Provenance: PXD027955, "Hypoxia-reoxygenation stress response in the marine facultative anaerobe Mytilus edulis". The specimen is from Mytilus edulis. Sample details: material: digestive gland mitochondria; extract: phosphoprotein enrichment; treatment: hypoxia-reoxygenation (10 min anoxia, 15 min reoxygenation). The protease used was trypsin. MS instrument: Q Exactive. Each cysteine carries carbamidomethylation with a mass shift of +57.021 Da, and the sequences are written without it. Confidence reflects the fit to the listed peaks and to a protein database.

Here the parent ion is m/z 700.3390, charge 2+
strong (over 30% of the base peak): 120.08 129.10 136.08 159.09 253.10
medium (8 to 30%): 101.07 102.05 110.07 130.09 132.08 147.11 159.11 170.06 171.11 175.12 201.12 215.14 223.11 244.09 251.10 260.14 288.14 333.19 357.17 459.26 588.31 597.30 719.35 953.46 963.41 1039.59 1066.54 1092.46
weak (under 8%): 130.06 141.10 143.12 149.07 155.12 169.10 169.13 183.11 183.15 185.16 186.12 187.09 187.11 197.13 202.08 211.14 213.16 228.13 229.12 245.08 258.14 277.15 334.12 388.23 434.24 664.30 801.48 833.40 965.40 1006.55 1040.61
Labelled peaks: 147.11 y1 +K | 333.19 y2 +W | 434.24 y3 +T | 597.30 y4 +Y | 953.46 y7 +NEI | 1066.54 y8 +I | 334.12 b2 +WM(+15.99) | 129.10 y1-H2O | 130.09 y1-NH3 | 357.17 INE internal | 102.05 Imm-E | 136.08 Imm-Y | 159.09 Imm-W
Top candidate: WM(+15.99)INEIYTWK
Conf.: secure
Alternative assignments: none
Formula: C67H94N14O17S
Calculated monoisotopic mass: 1398.6642 Da
Mass error: -0.5 ppm
Share of listed intensity explained: 38%
Bonds covered: 6 of 9
Measured neutral mass: 1398.663 Da